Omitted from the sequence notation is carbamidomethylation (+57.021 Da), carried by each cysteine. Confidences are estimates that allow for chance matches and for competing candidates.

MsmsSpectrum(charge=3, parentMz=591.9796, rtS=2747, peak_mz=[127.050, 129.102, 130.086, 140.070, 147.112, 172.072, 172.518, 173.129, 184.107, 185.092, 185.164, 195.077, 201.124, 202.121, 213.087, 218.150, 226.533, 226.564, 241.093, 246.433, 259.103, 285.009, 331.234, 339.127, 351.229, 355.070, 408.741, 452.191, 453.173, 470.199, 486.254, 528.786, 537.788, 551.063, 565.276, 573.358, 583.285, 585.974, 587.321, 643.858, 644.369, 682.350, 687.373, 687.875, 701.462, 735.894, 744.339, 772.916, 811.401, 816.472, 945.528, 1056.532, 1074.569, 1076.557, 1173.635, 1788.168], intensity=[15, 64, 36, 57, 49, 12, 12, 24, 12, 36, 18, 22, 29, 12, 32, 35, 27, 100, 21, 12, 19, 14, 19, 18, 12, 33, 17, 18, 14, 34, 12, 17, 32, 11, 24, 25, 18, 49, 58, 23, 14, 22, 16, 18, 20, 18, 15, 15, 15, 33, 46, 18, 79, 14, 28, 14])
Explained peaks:
| m/z | ion |
|---|---|
| 147.11 | y1 +K |
| 218.15 | y2 +A |
| 331.23 | y3 +L |
| 573.36 | y5 +IE |
| 701.46 | y6 +K |
| 351.23 | y6^2 |
| 816.47 | y7 +D |
| 408.74 | y7^2 |
| 945.53 | y8 +E |
| 1074.57 | y9 +E |
| 537.79 | y9^2 |
| 1173.64 | y10 +V |
| 587.32 | y10^2 |
| 643.86 | y11^2 +L |
| 687.37 | y12^2 +S |
| 772.92 | y14^2 +GN |
| 129.10 | y1-H2O |
| 130.09 | y1-NH3 |
| 201.12 | y2-NH3 |
| 528.79 | y9-H2O^2 |
| 735.89 | y13-NH3^2 |
| 213.09 | b2-NH3 |
| 470.20 | b5-H2O |
| 583.29 | b6-H2O |
| 682.35 | b7-H2O |
| 811.40 | b8-H2O |
| 202.12 | a2 |
| 585.97 | precursor-H2O^3 |
| 172.07 | GN internal |
| 241.09 | GNS-H2O internal |
| 259.10 | GNS internal |
| 486.25 | EDKI internal |
| 687.88 | y12^2+i |
Possible sequences:
* QTGNSLVEEDKIELAK - 99%
Elemental formula: C75H128N20O29 | From protein: Phosphoglycerate kinase (pgk, H9UA74) | Protein positions: 232-247 | Measured neutral mass: 1772.917 Da | Residues whose order the peaks leave open: Q1-T2, G3-N4, I12-E13

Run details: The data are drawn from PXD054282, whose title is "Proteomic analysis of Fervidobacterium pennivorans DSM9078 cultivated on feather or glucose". organism=Fervidobacterium pennivorans DSM 9078. Conditions of this sample: strain: DSM 9078; genome: CP003260. Enzyme used for proteolysis: trypsin. Analysis was carried out on Orbitrap Exploris 480.